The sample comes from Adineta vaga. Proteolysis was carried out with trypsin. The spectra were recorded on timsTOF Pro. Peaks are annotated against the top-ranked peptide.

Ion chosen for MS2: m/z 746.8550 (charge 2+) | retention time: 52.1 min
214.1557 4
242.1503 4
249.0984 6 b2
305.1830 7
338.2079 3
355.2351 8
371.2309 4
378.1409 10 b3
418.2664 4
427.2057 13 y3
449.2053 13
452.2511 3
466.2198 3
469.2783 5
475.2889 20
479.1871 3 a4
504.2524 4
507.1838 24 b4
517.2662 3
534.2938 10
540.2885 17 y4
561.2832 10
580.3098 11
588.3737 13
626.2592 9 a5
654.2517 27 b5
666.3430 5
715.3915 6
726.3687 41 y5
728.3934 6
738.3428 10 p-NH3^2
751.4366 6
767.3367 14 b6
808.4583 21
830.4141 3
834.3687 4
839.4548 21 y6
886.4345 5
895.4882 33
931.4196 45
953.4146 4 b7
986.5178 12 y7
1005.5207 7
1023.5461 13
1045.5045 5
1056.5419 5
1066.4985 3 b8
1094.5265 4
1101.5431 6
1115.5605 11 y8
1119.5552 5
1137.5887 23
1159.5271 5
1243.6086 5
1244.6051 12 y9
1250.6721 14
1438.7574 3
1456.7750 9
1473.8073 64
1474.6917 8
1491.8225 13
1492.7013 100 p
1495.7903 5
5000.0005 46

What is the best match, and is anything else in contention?
[-17.0265]-QHEEFIWLHDR
How sure: high
Probable second peptide in the scan: QLLNQSGYIGLTGK, charge 2, m/z 746.42; its peaks: 242.1503 (b2) | 305.1830 (y3) | 355.2351 (b3) | 418.2664 (y4) | 469.2783 (b4) | 475.2889 (y5) | 588.3737 (y6) | 751.4366 (y7) | 808.4583 (y8) | 895.4882 (y9) | 1023.5461 (y10) | 1137.5887 (y11) | 1250.6721 (y12)